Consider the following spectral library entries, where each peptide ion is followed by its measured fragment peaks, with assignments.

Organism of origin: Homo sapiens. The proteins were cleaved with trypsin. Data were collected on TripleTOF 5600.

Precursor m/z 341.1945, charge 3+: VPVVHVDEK
peak 825.4553 / 117 "y7"
peak 726.4100 / 244
peak 726.3754 / 253 "y6"
peak 647.3539 / 280 "internal PVVHVD"
peak 645.3867 / 86
peak 627.3144 / 210 "y5"
peak 601.3824 / 93
peak 601.3395 / 101
peak 600.3553 / 380
peak 599.3534 / 288
peak 599.3231 / 101
peak 550.3040 / 185
peak 522.2638 / 160
peak 501.2909 / 536
peak 500.2882 / 339
peak 500.2738 / 85
peak 490.2459 / 168 "y4"
peak 461.7701 / 432
peak 461.7530 / 1000 "y8++"
peak 461.2460 / 135
peak 455.2717 / 84
peak 433.2541 / 103 "internal PVVH"
peak 407.7567 / 110
peak 405.7145 / 104
peak 396.7095 / 150
peak 388.1982 / 104
peak 387.7126 / 178
peak 378.7051 / 101
peak 371.1715 / 91
peak 370.1880 / 109
peak 357.2172 / 134
peak 356.7268 / 219
peak 332.1697 / 125
peak 324.1777 / 133
peak 313.1543 / 168
peak 308.1729 / 161 "y8+++"
peak 305.8516 / 753
peak 305.5190 / 116
peak 304.1597 / 93
peak 300.1814 / 281
peak 288.9193 / 110
peak 285.1714 / 91
peak 276.1580 / 297 "y2"
peak 272.1642 / 101
peak 258.1502 / 221
peak 250.6463 / 108
peak 244.1672 / 92
peak 221.1255 / 101
peak 215.1392 / 118
peak 213.1608 / 154
peak 203.1000 / 135
peak 197.1271 / 220 "b2"
peak 187.1469 / 169
peak 187.1378 / 151
peak 185.1647 / 255
peak 175.1201 / 127
peak 169.1340 / 271 "a2"
peak 147.1127 / 84 "y1"
peak 130.0859 / 143 "y1-NH3"
peak 86.0955 / 186
How sure: 99%

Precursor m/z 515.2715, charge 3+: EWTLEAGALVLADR
peak 1103.5574 / 131
peak 1018.4532 / 131
peak 1014.5595 / 148 "y10"
peak 972.4719 / 231
peak 971.5000 / 392 "b9"
peak 954.4493 / 131
peak 886.5213 / 261
peak 885.5041 / 196 "y9"
peak 858.3919 / 850 "b8"
peak 841.3749 / 214
peak 840.4026 / 523 "b8-H2O"
peak 830.4189 / 261
peak 815.4847 / 214
peak 787.3600 / 523 "b7"
peak 759.3529 / 197
peak 745.3145 / 196
peak 686.4174 / 333 "y6"
peak 674.3459 / 214
peak 651.3308 / 327
peak 573.3555 / 410
peak 573.3223 / 589
peak 561.3467 / 196
peak 505.2877 / 197
peak 494.2373 / 196
peak 486.2346 / 297
peak 485.2642 / 392
peak 475.2457 / 263
peak 474.2928 / 392
peak 474.2612 / 1000 "y4"
peak 471.2411 / 197
peak 466.2408 / 214
peak 361.1771 / 981 "y3"
peak 288.1377 / 261 "a2"
peak 273.1090 / 197
peak 175.1186 / 261 "y1"
peak 136.0717 / 196
peak 120.0770 / 196
peak 86.1017 / 261
peak 86.0914 / 464
How sure: 99%

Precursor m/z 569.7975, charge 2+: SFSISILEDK
peak 1116.6495 / 200
peak 958.4684 / 198
peak 904.5120 / 1000 "y8"
peak 904.4706 / 495
peak 890.4468 / 154
peak 889.4319 / 198
peak 805.4034 / 225
peak 776.4011 / 297
peak 755.3917 / 225
peak 747.4093 / 225
peak 735.4913 / 396
peak 722.4076 / 225
peak 704.3710 / 891 "y6"
peak 696.3770 / 424
peak 688.3624 / 225
peak 665.8524 / 297
peak 636.2530 / 324
peak 603.2855 / 325
peak 589.3021 / 299
peak 546.2526 / 297
peak 528.2687 / 297
peak 526.2881 / 324 "y9++"
peak 504.2578 / 396 "y4"
peak 425.2271 / 297
peak 422.2015 / 324
peak 412.2085 / 324
peak 410.1931 / 297
peak 397.2303 / 325
peak 391.1746 / 396 "y3"
peak 376.1438 / 324
peak 373.1718 / 297 "y3-H2O"
peak 304.1324 / 297 "b3-H2O"
peak 242.1782 / 338
peak 235.1103 / 521 "b2"
peak 207.1123 / 747 "a2"
peak 201.1301 / 324
peak 162.0888 / 297
peak 129.0988 / 297
peak 120.0777 / 396 "immonium F"
How sure: 95%